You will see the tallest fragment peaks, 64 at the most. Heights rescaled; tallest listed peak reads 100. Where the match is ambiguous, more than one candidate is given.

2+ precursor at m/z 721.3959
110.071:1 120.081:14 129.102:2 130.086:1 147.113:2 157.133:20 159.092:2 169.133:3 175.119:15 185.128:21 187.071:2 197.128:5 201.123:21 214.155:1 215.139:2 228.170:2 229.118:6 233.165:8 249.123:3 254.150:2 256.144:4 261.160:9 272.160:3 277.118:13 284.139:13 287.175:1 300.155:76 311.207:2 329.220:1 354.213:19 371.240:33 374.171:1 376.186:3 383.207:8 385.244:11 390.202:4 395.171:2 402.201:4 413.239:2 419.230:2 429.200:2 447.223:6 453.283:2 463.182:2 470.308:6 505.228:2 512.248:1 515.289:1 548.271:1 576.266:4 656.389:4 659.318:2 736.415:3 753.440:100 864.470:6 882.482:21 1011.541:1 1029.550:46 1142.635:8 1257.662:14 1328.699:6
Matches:
* IADIFEPWVPVR, 0.99
Modified residues: none
Formula: C70H104N16O17
Calculated monoisotopic mass: 1440.7765 Da
Precursor error: +0.5 ppm
Cleavages seen: 10 of 11
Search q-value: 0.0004
Measured neutral mass: 1440.777 Da
Residues whose order the peaks leave open: P10-V11
Labelled peaks: Imm-F = 120.081 | a2 = 157.133 | Imm-W = 159.092 | int. VP-28 = 169.133 | y1 = 175.119 | b2 = 185.128 | int. AD = 187.071 | int. VP = 197.128 | int. DI-28 = 201.123 | int. DI = 229.118 | int. IF-28 = 233.165 | int. FE-28 = 249.123 | int. PW-28 = 256.144 | int. IF = 261.160 | a3 = 272.160 | int. FE = 277.118 | int. PW = 284.139 | b3 = 300.155 | y3-17 = 354.213 | y3 = 371.240 | int. FEP = 374.171 | int. DIF = 376.186 | int. PWV = 383.207 | a4 = 385.244 | int. IFE = 390.202 | b4 = 413.239 | int. ADIF = 447.223 | y4-17 = 453.283 | y4 = 470.308 | int. DIFE = 505.228 | int. EPWV = 512.248 | y5 = 656.389 | y6-17 = 736.415 | y6 = 753.440 | y7-18 = 864.470 | y7 = 882.482 | y8-18 = 1011.541 | y8 = 1029.550 | y9 = 1142.635 | y10 = 1257.662 | y11 = 1328.699

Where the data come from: Species in the dataset: Spodoptera frugiperda and Trichoplusia ni. The sample: strain: Sf21; material: cells; extract: tryptic peptides, high pH reversed-phase prefractionated; method: MaxQuant Andromeda peak list, HCD FTMS. Digest: trypsin. Peaks come from MaxQuant's processed lists, in which most multiply charged fragments are given as 1+.